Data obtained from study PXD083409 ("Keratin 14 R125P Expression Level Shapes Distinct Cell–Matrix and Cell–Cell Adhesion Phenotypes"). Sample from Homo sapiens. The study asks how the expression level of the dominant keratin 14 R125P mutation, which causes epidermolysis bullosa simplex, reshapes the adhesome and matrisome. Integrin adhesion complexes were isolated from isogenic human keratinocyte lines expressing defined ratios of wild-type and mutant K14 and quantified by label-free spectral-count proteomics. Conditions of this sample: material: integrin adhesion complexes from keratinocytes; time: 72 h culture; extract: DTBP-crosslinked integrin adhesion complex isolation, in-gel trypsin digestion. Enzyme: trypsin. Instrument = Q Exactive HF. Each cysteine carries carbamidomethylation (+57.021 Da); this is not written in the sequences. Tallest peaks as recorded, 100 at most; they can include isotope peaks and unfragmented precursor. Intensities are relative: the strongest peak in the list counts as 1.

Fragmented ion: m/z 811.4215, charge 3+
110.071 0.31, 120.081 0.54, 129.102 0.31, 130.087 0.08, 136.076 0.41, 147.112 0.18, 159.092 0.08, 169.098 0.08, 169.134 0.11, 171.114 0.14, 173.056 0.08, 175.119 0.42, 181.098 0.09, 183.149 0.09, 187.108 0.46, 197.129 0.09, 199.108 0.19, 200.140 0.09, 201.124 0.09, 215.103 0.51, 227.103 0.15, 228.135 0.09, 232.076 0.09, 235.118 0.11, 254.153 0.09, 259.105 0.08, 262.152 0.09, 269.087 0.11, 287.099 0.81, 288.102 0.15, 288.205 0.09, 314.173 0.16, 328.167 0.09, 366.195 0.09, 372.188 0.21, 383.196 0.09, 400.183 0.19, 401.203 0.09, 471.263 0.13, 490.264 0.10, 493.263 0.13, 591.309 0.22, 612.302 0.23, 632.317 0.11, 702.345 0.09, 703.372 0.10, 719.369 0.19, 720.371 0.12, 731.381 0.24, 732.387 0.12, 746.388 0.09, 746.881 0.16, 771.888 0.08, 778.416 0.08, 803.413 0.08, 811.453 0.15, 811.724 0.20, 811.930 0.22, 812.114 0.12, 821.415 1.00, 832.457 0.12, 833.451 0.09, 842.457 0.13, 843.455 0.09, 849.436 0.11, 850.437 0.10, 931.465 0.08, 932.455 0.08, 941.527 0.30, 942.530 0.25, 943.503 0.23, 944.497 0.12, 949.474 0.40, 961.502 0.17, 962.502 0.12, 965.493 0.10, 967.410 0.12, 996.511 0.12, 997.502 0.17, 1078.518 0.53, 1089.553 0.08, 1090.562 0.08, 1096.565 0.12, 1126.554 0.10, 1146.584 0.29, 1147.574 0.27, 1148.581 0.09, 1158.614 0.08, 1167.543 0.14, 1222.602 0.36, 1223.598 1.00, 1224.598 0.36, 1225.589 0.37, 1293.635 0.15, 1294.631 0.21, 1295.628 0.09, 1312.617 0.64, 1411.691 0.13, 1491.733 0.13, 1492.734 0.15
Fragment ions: 175.119: y1 +R | 490.264: y4 +TVD | 591.309: y5 +T | 719.369: y6 +Q | 832.457: y7 +I | 961.502: y8 +T[+27.9949] | 1089.553: y9 +Q | 1146.584: y10 +G | 1293.635: y11 +F | 1491.733: y13 +PT | 746.388: y13^2+ | 197.129: b2 +VP | 731.381: b7 | 366.195: b7^2+ | 941.527: b9 +PI | 471.263: b9^2+ | 372.188: y3-NH3 | 702.345: y6-NH3 | 943.503: y8-H2O | 169.134: a2 | 632.317: int PTQPHA | 110.071: H immonium | 120.081: F immonium | 720.371: y6 M+1 | 732.387: b7 M+1 | 942.530: b9 M+1 | 962.502: y8 M+1 | 1090.562: y9 M+1 | 1294.631: y11 M+1 | 1295.628: y11 M+2 | 1492.734: y13 M+1
Candidate sequences:
  VPTQPHAPIPTFGQT[+27.9949]IQTTVDR (prob. 90%)
PTMs: formylation on T15 | Mass error: -2.8 ppm | Bond coverage: 12 of 21 | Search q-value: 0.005 | Protein: Laminin subunit alpha-3 (LAMA3, Q16787) | Protein positions: 2611-2632 | Protein's organism: Homo sapiens | Stretches of unproven order: V1-P2, T3-A7, P8-I9, P10-T11, T19-D21